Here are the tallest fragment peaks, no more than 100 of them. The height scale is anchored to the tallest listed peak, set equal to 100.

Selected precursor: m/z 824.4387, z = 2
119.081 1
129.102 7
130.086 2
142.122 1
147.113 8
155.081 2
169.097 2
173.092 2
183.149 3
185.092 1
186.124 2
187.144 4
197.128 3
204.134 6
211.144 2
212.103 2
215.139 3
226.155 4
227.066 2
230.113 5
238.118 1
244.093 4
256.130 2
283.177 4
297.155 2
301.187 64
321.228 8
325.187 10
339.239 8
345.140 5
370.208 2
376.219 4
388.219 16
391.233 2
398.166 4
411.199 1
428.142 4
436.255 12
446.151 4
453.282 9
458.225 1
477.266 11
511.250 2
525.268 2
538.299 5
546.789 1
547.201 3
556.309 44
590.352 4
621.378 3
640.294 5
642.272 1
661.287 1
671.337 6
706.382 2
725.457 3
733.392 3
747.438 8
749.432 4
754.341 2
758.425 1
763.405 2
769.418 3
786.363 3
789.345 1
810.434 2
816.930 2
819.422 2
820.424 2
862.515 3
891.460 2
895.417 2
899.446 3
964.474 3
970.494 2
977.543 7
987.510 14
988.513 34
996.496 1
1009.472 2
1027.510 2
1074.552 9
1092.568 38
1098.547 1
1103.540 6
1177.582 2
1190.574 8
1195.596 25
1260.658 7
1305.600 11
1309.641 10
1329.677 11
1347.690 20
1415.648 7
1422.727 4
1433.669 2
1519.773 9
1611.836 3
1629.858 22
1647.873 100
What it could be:
* KPINPAQLDDPASPGK | 0.99
Mods: none | Monoisotopic mass: 1646.8628 Da | Mass error: +0.0 ppm | Backbone bonds with an ion: 14 of 15 | Protein's organism: Candidatus Nitrosocaldus | Neutral mass: 1646.863 Da | Residues whose order the peaks leave open: P11-A12
Fragment ions: 147.113 [y(1)], 204.134 [y(2)], 301.187 [y(3)], 388.219 [y(4)], 556.309 [y(6)], 671.337 [y(7)], 786.363 [y(8)], 899.446 [y(9)], 1027.510 [y(10)], 1098.547 [y(11)], 1195.596 [y(12)], 1309.641 [y(13)], 1422.727 [y(14)], 1519.773 [y(15)], 226.155 [b(2)], 339.239 [b(3)], 453.282 [b(4)], 749.432 [b(7)], 862.515 [b(8)], 977.543 [b(9)], 1092.568 [b(10)], 546.789 [b(10)++], 1260.658 [b(12)], 1347.690 [b(13)], 129.102 [y(1)-H2O], 130.086 [y(1)-NH3], 186.124 [y(2)-H2O], 283.177 [y(3)-H2O], 370.208 [y(4)-H2O], 538.299 [y(6)-H2O], 1177.582 [y(12)-H2O], 321.228 [b(3)-H2O], 436.255 [b(4)-NH3], 1074.552 [b(10)-H2O], 1329.677 [b(13)-H2O], 1647.873 [parent], 155.081 [int. PG], 169.097 [int. PA], 183.149 [int. PI-CO], 185.092 [int. SP], 211.144 [int. PI], 212.103 [int. NP], 238.118 [int. PAS-H2O], 256.130 [int. PAS], 297.155 [int. PAQ], 325.187 [int. PIN], 411.199 [int. NPAQ], 525.268 [int. PAQLD], 640.294 [int. PAQLDD]

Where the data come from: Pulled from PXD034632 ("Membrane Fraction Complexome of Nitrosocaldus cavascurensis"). Sample source (organism): Candidatus Nitrosocaldus cavascurensis. Recorded for this sample: material: cell membrane fraction; medium: freshwater medium with 1 mM ammonium chloride and 1 mM pyruvate; setting: bioreactor batch culture at 68 °C, pH 7.0; extract: n-dodecyl-beta-D-maltoside solubilized membrane proteins, blue-native PAGE gel bands. Proteolytic enzyme: trypsin. The instrument was Q Exactive HF. Fragments with a clear isotope pattern were recalculated as singly charged ions.